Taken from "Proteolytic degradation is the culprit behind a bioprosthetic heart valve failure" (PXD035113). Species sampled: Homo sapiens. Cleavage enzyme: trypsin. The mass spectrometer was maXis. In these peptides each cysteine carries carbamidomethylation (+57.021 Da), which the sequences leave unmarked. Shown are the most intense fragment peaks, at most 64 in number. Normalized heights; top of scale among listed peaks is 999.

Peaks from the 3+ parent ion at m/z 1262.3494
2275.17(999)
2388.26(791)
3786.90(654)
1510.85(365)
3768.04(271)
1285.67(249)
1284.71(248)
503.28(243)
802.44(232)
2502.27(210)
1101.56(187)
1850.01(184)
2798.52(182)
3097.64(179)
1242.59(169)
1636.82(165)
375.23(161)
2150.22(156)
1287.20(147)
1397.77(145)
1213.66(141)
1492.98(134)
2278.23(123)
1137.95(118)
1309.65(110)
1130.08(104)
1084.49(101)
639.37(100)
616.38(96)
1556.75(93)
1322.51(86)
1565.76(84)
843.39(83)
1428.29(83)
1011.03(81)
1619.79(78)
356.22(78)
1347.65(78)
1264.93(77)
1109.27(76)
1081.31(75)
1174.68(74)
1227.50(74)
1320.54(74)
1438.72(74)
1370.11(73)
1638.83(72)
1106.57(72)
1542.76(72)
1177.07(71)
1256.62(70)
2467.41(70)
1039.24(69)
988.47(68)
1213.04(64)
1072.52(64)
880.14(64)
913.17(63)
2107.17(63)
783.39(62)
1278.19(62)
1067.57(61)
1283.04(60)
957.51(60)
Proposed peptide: LIEAQTMEALLALLPELSVLAQQNYTEWLQDLK (0.90)
Formula: C172H278N40O53S
Calculated mass: 3784.0009 Da
Protein match: Ribosome-binding protein 1 (RRBP1, Q9P2E9)
Position in protein: 1058-1090
Taxon: Homo sapiens
Cleavage: one end was not made by the enzyme
Annotated peaks: b3 at 356.22, y3 at 375.23, y4 at 503.28, y5 at 616.38, internal PELSVL at 639.37, y12^2 at 783.39, y6 at 802.44, b11 at 1213.66, y22-NH3^2 at 1278.19, y10 at 1309.65, b13 at 1397.77, b14 at 1510.85, y12 at 1565.76, y13-NH3 at 1619.79, y13 at 1636.82, b17 at 1850.01, y19 at 2275.17, y20 at 2388.26, y24 at 2798.52